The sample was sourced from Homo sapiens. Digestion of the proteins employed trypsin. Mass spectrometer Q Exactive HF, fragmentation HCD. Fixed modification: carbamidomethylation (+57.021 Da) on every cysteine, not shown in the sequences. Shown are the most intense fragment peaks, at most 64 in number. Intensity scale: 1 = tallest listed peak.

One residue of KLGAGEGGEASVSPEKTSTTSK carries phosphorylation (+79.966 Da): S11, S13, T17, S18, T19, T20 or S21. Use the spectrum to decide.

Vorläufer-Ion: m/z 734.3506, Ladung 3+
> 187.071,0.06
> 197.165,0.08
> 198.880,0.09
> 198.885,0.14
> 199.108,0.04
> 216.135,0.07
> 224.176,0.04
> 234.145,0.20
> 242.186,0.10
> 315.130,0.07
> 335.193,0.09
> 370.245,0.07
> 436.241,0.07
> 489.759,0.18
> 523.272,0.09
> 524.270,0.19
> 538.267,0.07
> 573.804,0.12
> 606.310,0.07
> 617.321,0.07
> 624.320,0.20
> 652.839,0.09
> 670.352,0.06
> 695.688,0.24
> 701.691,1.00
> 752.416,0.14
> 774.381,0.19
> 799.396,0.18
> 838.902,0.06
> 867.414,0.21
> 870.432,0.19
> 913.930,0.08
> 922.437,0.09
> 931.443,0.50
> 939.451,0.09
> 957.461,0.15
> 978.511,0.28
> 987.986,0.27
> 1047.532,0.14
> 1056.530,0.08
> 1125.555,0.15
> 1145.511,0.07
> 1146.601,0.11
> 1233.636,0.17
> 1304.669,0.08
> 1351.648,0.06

It sits on S13: KLGAGEGGEASVS[+79.9663]PEKTSTTSK. Placement on S13 fits b11 at 957.461, b12 at 1056.530 and y10 at 1145.511; placement on S11 does not. Take y9++ at 489.759, y6 at 624.320 and y9 at 978.511: this evidence fits S13 and not T17. For y9++ at 489.759, y6 at 624.320 and y9 at 978.511, S13 gives a match and placement on S18 gives none.

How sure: 99%
Peak labels:
234.145: y2
335.193: y3
436.241: y4
523.272: y5
624.320: y6
752.416: y7
978.511: y9
489.759: y9++
1145.511: y10
242.186: b2
370.245: b4
670.352: b8
799.396: b9
870.432: b10
957.461: b11
1056.530: b12
216.135: y2-H2O
606.310: y6-H2O
1047.532: y10-H3PO4
524.270: y10-H3PO4++
1146.601: y11-H3PO4
573.804: y11-H3PO4++
1233.636: y12-H3PO4
617.321: y12-H3PO4++
1304.669: y13-H3PO4
652.839: y13-H3PO4++
774.381: y16-H3PO4++
838.902: y17-H3PO4++
867.414: y18-H3PO4++
931.443: y20-H3PO4++
987.986: y21-H3PO4++
224.176: b2-H2O
939.451: b11-H2O
1125.555: b13-H3PO4
1351.648: b15-H3PO4
701.691: prec-H3PO4+++
187.071: int. GE
315.130: int. GAGE